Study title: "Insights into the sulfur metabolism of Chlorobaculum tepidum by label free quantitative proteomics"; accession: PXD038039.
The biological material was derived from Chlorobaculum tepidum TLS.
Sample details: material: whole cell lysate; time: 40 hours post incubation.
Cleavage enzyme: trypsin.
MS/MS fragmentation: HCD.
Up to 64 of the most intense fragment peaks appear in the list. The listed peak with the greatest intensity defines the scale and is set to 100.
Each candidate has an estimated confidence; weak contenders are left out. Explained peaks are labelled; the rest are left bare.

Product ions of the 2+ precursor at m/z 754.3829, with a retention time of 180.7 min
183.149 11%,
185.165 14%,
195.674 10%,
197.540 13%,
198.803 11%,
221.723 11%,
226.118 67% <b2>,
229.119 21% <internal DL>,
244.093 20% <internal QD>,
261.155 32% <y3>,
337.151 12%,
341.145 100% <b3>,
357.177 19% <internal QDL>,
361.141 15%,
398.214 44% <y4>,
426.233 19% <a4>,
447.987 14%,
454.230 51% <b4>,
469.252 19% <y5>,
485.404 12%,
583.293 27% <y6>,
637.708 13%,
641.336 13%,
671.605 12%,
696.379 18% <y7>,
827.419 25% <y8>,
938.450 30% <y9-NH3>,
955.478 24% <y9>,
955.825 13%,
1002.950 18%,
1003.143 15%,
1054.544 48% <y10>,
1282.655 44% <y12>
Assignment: PQDLVQMINAHGGK
ID confidence: very likely
Molecular formula: C64H106N20O20S
Theoretical neutral mass: 1506.7613 Da
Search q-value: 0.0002
Protein: fructose-bisphosphate aldolase (fbaA, Q8KDJ7)
Order not fixed by the main ion series: P1-Q2, G12-K14